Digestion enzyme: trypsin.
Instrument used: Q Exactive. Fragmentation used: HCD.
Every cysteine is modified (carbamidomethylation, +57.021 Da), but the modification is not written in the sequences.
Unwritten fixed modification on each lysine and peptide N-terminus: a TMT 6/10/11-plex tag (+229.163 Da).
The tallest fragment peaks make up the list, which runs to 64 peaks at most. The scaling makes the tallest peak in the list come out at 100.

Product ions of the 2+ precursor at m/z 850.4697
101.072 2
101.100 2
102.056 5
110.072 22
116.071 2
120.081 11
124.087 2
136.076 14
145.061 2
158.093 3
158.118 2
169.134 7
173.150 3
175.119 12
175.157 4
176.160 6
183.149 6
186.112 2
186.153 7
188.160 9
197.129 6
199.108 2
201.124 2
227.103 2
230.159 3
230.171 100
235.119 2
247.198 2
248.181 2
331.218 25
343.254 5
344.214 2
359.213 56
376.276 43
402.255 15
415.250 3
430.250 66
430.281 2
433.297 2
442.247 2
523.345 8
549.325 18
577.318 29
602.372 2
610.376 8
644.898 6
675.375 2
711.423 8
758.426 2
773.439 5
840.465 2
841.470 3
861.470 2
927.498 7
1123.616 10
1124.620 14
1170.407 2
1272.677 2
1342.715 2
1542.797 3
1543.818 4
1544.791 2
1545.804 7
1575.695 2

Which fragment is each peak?
- 376.276: y1+
- 523.345: y2+
- 610.376: y3+
- 711.423: y4+
- 840.465: y5+
- 927.498: y6+
- 1123.616: y8+
- 359.213: b1+
- 430.250: b2+
- 577.318: b3+
- 773.439: b5+
- 331.218: a1+
- 402.255: a2+
- 549.325: a3+
- 841.470: precursor-H2O++
- 169.134: PV-CO internal
- 197.129: PV internal
- 102.056: imm. E
- 120.081: imm. F
- 230.171: tag ion
- 1124.620: y8+ 13C

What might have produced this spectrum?
#1 EAFPVSETSFK: secure, 99%

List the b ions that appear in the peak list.
b1, b2, b3 and b5.

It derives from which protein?
TBC1 domain family member 1 (Tbc1d1, Q60949), residues 545 to 555.

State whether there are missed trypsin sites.
The peptide contains none.

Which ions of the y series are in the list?
y1, y2, y3, y4, y5, y6 and y8.